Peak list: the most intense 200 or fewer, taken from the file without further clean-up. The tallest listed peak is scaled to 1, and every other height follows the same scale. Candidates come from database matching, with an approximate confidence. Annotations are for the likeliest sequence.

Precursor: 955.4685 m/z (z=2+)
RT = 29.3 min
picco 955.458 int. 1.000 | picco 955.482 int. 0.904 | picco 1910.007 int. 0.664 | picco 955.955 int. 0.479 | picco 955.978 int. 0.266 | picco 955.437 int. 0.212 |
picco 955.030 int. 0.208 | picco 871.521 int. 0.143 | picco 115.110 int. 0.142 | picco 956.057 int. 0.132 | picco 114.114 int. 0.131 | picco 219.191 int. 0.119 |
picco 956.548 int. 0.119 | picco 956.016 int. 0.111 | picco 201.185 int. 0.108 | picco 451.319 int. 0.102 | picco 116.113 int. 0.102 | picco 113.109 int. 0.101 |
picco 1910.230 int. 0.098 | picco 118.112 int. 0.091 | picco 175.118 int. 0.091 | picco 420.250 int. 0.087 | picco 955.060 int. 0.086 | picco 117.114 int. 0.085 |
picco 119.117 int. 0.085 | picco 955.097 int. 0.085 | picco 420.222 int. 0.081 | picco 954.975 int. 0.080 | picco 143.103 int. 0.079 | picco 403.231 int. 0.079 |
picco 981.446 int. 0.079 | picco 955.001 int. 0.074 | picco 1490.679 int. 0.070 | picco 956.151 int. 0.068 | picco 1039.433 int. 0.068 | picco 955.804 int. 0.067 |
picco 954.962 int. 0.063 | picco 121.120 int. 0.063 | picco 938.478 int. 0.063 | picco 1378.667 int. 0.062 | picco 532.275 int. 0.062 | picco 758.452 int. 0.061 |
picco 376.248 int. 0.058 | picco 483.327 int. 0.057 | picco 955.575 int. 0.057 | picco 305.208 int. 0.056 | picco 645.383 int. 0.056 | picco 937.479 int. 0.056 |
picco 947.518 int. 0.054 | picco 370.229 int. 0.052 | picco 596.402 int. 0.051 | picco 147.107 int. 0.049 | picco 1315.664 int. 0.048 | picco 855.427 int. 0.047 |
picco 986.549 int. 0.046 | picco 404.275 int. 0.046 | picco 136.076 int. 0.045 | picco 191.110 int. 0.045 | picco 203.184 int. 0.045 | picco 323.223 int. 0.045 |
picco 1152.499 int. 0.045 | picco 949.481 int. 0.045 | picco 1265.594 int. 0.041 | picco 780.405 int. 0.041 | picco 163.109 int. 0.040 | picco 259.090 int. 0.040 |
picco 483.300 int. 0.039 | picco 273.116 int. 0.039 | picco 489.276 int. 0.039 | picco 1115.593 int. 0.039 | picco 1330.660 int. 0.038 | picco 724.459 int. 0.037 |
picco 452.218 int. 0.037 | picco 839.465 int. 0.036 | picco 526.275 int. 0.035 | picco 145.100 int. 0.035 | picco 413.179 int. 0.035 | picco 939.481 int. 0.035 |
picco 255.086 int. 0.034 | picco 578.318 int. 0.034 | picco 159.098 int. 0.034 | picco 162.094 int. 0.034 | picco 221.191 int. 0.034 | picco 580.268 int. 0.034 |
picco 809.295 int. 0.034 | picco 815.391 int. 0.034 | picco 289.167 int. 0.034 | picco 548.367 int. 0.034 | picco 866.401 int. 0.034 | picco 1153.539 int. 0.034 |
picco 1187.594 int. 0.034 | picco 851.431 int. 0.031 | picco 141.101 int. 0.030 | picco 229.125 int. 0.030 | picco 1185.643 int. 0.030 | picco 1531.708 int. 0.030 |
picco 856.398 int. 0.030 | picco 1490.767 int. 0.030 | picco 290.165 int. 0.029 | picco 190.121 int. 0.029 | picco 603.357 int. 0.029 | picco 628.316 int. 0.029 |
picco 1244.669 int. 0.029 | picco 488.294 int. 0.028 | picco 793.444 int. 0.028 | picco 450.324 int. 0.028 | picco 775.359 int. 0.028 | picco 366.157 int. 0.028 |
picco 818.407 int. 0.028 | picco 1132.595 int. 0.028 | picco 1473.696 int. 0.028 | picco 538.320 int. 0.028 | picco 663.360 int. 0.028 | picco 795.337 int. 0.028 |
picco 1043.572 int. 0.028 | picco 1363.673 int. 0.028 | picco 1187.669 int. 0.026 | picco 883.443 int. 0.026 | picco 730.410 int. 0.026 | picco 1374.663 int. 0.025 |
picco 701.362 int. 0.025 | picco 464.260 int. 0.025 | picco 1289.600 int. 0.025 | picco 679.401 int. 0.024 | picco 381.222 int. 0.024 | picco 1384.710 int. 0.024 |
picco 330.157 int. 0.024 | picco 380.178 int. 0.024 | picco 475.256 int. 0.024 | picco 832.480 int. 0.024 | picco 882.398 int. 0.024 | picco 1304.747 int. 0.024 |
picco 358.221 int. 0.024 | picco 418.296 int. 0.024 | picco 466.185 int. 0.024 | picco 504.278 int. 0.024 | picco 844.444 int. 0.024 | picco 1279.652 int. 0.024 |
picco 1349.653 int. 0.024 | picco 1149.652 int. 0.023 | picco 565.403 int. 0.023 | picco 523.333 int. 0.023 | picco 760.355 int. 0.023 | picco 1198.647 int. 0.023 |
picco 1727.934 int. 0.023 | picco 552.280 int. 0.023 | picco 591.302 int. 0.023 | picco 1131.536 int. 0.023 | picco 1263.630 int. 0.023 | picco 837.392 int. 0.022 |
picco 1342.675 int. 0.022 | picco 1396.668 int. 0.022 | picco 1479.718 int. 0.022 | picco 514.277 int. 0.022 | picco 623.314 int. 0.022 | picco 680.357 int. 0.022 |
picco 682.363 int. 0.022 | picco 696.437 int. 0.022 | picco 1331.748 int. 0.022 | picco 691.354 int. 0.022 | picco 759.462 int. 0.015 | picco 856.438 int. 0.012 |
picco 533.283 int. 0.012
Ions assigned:
175.118 → y1
403.231 → y3
532.275 → y4
758.452 → y6
871.521 → y7
986.549 → y8
1115.593 → y9
1330.660 → y11
580.268 → b2
1039.433 → b6
1152.499 → b7
1265.594 → b8
1378.667 → b9
273.116 → y2-NH3
628.316 → y5-NH3
1473.696 → y12-NH3
1490.679 → b10-NH3
552.280 → a2
113.109 → tag reporter
114.114 → tag reporter
115.110 → tag reporter
116.113 → tag reporter
117.114 → tag reporter
118.112 → tag reporter
119.117 → tag reporter
121.120 → tag reporter
533.283 → y4 isotope
Match: [+304.2054]-DC[+57.0215]SQEDLLIEIDR
Probability correct: 99%
Modifications: an iTRAQ 8-plex tag on the N-terminus and carbamidomethylation on C2
Molecular formula: C72[13C]7H132N21[15N]O30S
Theoretical neutral mass: 1908.9406 Da
Backbone bonds with an ion: 9 of 12
Observed mass: 1908.922 Da
Residues whose order the peaks leave open: D1-C2, S3-Q4, I11-D12

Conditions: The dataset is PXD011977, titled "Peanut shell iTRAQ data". The sample originates from Arachis hypogaea. Experimental condition: run type: fraction series; material: shell; extract: high-pH reversed-phase peptide fraction; itraq channels: mixed treatment conditions. Digest: trypsin. The data come from TripleTOF 5600.